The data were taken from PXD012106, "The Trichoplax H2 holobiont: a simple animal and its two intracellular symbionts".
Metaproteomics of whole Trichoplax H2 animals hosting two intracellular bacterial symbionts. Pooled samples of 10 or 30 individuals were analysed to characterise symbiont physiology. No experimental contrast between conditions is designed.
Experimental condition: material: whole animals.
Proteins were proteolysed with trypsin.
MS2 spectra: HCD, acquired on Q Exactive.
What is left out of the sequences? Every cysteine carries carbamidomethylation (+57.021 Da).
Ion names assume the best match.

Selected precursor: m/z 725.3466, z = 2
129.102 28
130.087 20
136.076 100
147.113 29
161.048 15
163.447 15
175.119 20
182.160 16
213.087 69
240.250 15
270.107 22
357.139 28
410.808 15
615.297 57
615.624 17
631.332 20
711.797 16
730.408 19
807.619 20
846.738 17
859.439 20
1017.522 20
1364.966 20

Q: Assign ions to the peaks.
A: [(147.113, "y1 +K"), (631.332, "y5"), (730.408, "y6 +V"), (859.439, "y7 +E"), (1017.522, "y9 +SA"), (615.297, "y11++ +PD"), (129.102, "y1-H2O"), (130.087, "y1-NH3"), (213.087, "internal PD"), (270.107, "internal GPD"), (357.139, "internal GPDS"), (136.076, "immonium Y")]

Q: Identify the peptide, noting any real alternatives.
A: YGPDSAEVNEQIK - high, 99%